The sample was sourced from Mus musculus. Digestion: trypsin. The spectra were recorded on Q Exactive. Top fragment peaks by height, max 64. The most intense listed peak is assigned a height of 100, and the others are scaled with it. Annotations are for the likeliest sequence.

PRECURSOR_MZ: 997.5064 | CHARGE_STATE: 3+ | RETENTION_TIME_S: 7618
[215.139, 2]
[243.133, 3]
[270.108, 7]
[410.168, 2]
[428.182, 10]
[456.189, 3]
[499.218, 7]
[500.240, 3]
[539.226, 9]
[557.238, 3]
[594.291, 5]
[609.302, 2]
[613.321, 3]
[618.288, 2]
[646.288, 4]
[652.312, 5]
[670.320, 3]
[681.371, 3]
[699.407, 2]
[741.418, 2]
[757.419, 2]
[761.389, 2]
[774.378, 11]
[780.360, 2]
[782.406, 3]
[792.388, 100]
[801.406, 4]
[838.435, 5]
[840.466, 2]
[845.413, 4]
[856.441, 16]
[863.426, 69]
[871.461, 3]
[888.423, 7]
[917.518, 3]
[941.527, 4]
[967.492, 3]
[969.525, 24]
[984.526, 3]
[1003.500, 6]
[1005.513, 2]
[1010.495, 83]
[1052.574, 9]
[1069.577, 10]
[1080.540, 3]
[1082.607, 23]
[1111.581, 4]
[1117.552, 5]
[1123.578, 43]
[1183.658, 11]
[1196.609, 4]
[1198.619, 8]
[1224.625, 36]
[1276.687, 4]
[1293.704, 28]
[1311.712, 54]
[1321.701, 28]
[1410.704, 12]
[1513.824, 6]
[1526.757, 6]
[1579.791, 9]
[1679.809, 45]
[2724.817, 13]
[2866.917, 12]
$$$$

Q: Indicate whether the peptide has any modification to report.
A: Modifications to report: none.

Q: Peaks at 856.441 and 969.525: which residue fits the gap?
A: The residue matching the gap of 113.084 is leucine or isoleucine (L/I), residue mass 113.084.

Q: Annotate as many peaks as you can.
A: y5 594.29, y7 +PT 792.39, y8 +A 863.43, y9 +F 1010.50, y10 +L 1123.58, y11 +T 1224.63, y12 +W 1410.70, y15 +PGD 1679.81, b2 +LE 243.13, b5 +AAD 500.24, b6 +L 613.32, b7 +K 741.42, b8 +D 856.44, b9 +L 969.53, b10 +L 1082.61, b11 +T 1183.66, b12 +Q 1311.71, y7-H2O 774.38, y8-H2O 845.41, b8-H2O 838.44, b12-H2O 1293.70, b15-NH3²⁺ 782.41, a2 215.14, a9 941.53, internal PGD 270.11, internal PGDW 456.19, internal PTNDA 499.22, internal PGDWT 557.24, internal PTNDAF 646.29, internal PGDWTL 670.32

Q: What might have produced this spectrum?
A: LEAADLKDLLTQPGDWTLFAPTNDAFK
Chance of being right: 99%

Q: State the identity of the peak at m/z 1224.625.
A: m/z 1224.625: y11, the last 11 residues (TLFAPTNDAFK), charge 1+.

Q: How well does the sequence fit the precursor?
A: Since the calculated m/z is 997.5097, the error works out to -3.3 ppm.